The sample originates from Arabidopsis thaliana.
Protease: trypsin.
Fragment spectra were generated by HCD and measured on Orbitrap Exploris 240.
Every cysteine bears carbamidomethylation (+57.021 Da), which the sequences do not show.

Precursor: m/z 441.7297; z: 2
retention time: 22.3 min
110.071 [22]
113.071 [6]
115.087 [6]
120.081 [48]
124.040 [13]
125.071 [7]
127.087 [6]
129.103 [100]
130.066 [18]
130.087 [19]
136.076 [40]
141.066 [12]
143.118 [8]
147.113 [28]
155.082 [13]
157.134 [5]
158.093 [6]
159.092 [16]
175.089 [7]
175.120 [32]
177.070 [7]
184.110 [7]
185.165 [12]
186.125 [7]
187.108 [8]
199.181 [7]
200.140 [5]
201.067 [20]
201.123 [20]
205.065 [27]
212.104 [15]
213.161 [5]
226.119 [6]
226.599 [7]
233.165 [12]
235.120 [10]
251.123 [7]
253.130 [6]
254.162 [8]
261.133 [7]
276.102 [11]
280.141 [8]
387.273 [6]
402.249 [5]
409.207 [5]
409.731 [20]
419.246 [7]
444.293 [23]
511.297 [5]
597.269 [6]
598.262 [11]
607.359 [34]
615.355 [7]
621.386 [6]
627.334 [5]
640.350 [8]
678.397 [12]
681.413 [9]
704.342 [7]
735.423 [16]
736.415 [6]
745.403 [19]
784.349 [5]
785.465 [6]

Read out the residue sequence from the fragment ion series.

The precursor is at m/z 441.7297, its charge is 2+, and its neutral mass is 881.445 Da.

Take water plus a proton (19.018) as the start and read the y series from the C-terminus:
y1 175.120: +156.102 = R
y3 387.273: +212.153 = a gap consistent with L/I + V
y4 444.293: +57.020 = G
y5 607.359: +163.066 = Y
y6 678.397: +71.038 = A
y7 735.423: +57.026 = G
Difference between MH+ and the last y ion: 147.03 = M(+15.99)

b series, reading in from the N-terminus, initial value a proton (1.007):
b2 205.065: +204.058 = a gap consistent with G + M(+15.99)
b3 276.102: +71.037 = A

Reading, N- to C-terminus: M(+15.99)GAYG[212.153 Da]R (unresolved stretches are given as masses).

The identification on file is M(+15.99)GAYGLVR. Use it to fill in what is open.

LV accounts for the 212.153 gap (calc. 212.152).
Peptide mass: 881.443 Da (calculated).

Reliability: firm
Ions assigned:
ion	m/z
Y immonium	136.076
b2-CH4SO	141.066
y1-NH3	158.093
y1	175.120
a2	177.070
b2	205.065
b3-CH4SO	212.104
b3	276.102
y3	387.273
precursor-CH4SO^2+	409.731
y4	444.293
y5	607.359
y6	678.397
y7	735.423